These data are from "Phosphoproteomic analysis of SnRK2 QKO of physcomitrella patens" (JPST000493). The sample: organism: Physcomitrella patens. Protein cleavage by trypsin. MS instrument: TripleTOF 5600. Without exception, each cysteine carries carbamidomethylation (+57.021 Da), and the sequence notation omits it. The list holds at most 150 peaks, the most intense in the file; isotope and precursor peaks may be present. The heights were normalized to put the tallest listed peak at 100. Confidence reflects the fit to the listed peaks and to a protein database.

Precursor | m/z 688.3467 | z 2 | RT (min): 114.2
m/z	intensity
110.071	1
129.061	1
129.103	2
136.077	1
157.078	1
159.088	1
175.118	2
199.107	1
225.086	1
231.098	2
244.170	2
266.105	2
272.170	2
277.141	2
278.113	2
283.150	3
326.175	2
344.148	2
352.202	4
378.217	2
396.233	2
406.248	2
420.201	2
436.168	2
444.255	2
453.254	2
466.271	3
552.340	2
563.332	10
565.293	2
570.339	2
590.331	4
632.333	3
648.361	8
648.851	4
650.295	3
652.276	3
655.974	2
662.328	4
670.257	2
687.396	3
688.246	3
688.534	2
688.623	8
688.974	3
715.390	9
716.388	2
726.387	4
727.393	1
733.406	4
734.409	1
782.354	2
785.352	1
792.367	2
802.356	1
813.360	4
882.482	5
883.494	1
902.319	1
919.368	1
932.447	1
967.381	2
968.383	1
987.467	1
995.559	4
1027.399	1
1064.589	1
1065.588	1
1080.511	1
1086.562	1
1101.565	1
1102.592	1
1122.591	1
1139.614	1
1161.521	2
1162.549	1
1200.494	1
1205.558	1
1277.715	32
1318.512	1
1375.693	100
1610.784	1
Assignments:
ion	m/z
Y immonium	136.077
y1	175.118
y2	272.170
b3-H3PO4	283.150
b4-H3PO4	396.233
b5-H3PO4	453.254
y4	466.271
b6	650.295
b7-H3PO4	715.390
b7-H3PO4 13C	716.388
y6	726.387
y6 13C	727.393
b7	813.360
y8	882.482
y8 13C	883.494
y9	995.559
y10-H3PO4	1064.589
y10-H3PO4 13C	1065.588
y10	1162.549
Plausible peptides:
- RGS[Phospho]LGVYPPPPR (confidence 99%)
Modified residues: phosphorylation on S3
Molecular formula: C59H95N18O18P
Precursor mass error: -1.5 ppm
Explained intensity: 16%
Cleavages seen: 8 of 11
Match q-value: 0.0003